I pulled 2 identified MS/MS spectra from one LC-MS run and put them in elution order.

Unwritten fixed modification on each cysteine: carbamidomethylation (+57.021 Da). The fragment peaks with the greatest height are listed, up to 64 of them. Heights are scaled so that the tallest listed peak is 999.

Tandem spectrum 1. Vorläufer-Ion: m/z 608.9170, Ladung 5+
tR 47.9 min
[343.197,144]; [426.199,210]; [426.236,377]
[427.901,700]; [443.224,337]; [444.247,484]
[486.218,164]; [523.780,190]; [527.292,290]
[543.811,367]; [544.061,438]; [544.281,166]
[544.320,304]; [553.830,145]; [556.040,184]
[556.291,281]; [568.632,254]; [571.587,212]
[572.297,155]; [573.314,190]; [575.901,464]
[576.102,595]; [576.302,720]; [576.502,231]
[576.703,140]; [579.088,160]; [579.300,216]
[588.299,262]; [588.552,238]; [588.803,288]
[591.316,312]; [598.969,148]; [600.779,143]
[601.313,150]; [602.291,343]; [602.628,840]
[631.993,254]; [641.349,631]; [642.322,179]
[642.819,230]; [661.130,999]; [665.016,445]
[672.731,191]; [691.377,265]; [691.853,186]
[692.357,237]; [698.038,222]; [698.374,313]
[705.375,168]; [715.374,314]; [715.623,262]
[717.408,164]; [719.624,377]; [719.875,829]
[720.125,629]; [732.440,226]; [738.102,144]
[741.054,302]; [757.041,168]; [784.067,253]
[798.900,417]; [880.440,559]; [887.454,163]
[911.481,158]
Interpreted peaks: 691.377 [y6], 880.440 [y16++], 641.349 [b13++], 427.901 [b13+++], 598.969 [b18+++], 631.993 [b19+++], 665.016 [b20+++], 698.038 [b21+++], 741.054 [b22+++], 784.067 [b23+++], 887.454 [b26+++], 698.374 [b21+++ isotope]
First choice: KARTKGEEPAAAAPAESEVVVEENPVSKF (90%)
Mass error: -0.9 ppm | Organism: Chlamydomonas reinhardtii | Residues the ladder does not order: K1-A13, P14-E18, N24-V26, S27-F29

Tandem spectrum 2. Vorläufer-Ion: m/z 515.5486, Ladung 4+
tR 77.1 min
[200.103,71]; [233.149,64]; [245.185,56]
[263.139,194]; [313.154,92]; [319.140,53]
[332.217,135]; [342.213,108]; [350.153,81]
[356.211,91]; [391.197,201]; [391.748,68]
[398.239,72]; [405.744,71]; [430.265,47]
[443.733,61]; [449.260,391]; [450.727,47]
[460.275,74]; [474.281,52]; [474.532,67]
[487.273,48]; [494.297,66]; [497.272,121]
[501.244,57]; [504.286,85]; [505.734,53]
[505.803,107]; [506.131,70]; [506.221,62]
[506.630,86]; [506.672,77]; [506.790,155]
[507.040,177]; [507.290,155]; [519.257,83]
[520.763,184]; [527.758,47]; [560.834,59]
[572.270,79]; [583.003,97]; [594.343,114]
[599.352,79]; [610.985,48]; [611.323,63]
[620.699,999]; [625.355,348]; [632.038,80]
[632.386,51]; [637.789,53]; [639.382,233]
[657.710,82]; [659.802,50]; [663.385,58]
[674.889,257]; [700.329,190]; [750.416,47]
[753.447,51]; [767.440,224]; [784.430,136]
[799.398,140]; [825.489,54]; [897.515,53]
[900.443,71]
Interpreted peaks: 504.286 [y4], 560.834 [y9++], 625.355 [y10++], 674.889 [y11++], 583.003 [y14+++], 620.699 [y15+++], 663.385 [y16+++], 200.103 [b2], 356.211 [b6++], 405.744 [b7++], 594.343 [b15+++], 632.038 [b16+++]
First choice: AQIRELVELPLRHPQLF (95%)
Mass error: -4.1 ppm | Organism: Chlamydomonas reinhardtii | Residues the ladder does not order: R4-L6, L9-H13, P14-Q15

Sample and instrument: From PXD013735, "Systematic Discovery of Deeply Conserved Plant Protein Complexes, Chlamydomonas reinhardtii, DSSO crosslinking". Origin (species): Chlamydomonas reinhardtii. Recorded for this sample: run type: fraction series; strain: UTEX 90; material: whole-cell native extract; treatment: DSSO crosslinking (0.5 mM, 1 hour); extract: size exclusion chromatography fraction of native extract; fraction: SEC fraction 19. Cleavage enzyme: chymotrypsin. The instrument was Orbitrap Fusion Lumos, and the fragmentation method was CID.